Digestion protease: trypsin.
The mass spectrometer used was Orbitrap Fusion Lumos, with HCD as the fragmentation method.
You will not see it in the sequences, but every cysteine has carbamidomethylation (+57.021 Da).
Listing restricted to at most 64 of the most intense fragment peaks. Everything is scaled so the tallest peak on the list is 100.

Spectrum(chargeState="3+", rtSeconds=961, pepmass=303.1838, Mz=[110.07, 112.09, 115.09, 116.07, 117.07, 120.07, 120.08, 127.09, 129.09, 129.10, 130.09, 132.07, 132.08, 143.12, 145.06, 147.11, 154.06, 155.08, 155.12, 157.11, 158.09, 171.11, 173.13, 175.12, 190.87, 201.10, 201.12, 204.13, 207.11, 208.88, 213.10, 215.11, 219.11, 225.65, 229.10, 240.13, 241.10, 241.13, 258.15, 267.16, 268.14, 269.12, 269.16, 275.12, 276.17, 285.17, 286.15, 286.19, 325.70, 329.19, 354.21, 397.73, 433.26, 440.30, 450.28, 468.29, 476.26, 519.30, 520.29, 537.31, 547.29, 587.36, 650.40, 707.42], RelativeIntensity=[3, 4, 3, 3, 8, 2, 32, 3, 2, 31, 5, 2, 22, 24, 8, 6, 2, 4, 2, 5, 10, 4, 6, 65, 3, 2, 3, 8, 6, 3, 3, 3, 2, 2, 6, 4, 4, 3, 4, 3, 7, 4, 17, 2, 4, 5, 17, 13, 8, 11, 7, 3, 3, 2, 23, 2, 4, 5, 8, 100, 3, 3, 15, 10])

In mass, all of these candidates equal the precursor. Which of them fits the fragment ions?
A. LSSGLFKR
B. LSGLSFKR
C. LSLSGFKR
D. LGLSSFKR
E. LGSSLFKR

Best fit: B
Looking at matched b and y ions, we get 7 for A, 12 for B, 7 for C, 7 for D and 8 for E.

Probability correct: 0.99
Marked peaks: 112.09: imm. R-NH3 | 117.07: int SG-CO | 120.08: imm. F | 143.12: int GL-CO | 145.06: int SG | 157.11: y1-H2O | 158.09: y1-NH3 | 171.11: int GL | 173.13: a2 | 175.12: y1 | 201.12: b2 | 225.65: y3++ | 240.13: b3-H2O | 258.15: b3 | 269.16: y4++ | 276.17: int FK | 286.19: y2-NH3 | 325.70: y5++ | 354.21: y6++ | 397.73: y7++ | 433.26: y3-NH3 | 450.28: y3 | 519.30: y4-H2O | 520.29: y4-NH3 | 537.31: y4 | 650.40: y5 | 707.42: y6